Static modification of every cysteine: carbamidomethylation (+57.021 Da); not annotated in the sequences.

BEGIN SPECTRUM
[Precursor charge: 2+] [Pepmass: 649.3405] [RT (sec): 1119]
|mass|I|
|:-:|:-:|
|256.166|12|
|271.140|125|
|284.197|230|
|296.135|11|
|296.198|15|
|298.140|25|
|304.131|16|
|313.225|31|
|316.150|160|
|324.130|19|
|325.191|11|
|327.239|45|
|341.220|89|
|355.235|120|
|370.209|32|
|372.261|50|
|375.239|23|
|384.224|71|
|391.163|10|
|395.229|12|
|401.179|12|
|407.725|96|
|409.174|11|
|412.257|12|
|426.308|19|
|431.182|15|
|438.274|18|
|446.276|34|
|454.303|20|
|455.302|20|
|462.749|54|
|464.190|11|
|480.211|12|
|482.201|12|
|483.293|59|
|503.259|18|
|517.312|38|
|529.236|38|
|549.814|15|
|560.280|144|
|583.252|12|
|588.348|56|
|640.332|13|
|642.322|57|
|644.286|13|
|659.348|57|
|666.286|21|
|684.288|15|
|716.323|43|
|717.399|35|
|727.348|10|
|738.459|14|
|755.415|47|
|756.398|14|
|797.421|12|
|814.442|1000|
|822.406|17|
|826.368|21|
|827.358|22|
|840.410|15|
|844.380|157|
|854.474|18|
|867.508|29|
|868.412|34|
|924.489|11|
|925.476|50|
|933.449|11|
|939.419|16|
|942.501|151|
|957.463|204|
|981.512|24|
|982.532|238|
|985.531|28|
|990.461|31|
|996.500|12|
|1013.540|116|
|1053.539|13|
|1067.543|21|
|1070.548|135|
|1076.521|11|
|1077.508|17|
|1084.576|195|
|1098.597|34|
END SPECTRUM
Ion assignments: 316.150 [y3], 431.182 [y4], 716.323 [y6], 844.380 [y7], 957.463 [y8], 1070.548 [y9], 341.220 [b4], 454.303 [b5], 738.459 [b7], 867.508 [b8], 982.532 [b9], 298.140 [y3-H2O], 826.368 [y7-H2O], 827.358 [y7-NH3], 313.225 [a4], 426.308 [a5], 640.332 [precursor-H2O 2+], 401.179 [internal RED], 529.236 [internal QRED]
Interpretation: GAVLLQREDPEA (99%)
Molecular formula: C55H92N16O20; Theoretical neutral mass: 1296.6674 Da; Precursor error: -0.7 ppm; Share of listed intensity explained: 27%; Cleavages seen: 7 of 11; Source protein: Beta-ketoacyl synthase N-terminal domain-containing protein (MXAN_2097, Q1DAJ8); Residues: 343-354; Organism: Myxococcus xanthus; Neutral mass: 1296.666 Da; Order not fixed by the main ion series: G1-V3, P10-A12
Likely co-fragmented peptide: LVAAQPEAAASLR (2+), giving 284.197 [b3], 355.235 [b4], 446.276 [y4], 483.293 [b5], 517.312 [y5], 588.348 [y6], 814.442 [y8], 942.501 [y9], 1013.540 [y10], 1084.576 [y11]

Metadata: Sample origin: Myxococcus xanthus DK 1622. Sample details: strain: DK1622 background; material: cells. The enzyme used for digestion was trypsin. Mass spectrometer: Orbitrap Exploris 480. Fragmentation method: HCD.